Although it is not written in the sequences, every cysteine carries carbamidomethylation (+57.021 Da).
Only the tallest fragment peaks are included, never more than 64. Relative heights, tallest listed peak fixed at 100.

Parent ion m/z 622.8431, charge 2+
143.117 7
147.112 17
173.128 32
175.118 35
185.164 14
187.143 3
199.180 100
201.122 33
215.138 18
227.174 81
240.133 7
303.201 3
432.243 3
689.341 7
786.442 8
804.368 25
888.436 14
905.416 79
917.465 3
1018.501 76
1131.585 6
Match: ILITDDAAEGVK
Probability correct: 99%
Modified residues: none | Chemical formula: C54H93N13O20 | Matched intensity: 73% | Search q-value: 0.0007 | Observed mass: 1243.672 Da | Order not shown by the fragments: D6-A8, G10-V11
Peak assignments:
147.112,y1
187.143,int(IT-28)
199.180,a2
215.138,int(IT)
227.174,b2
303.201,y3
432.243,y4
689.341,y7
804.368,y8
905.416,y9
1018.501,y10
1131.585,y11

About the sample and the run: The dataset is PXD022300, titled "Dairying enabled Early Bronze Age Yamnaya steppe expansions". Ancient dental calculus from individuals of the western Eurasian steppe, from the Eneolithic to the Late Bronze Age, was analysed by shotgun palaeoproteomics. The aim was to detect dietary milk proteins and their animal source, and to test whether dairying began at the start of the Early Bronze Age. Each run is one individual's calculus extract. The sample: organism: Homo sapiens; material: dental calculus (ancient). For digestion, trypsin was used. Tandem mass spectra were obtained on Q Exactive HF.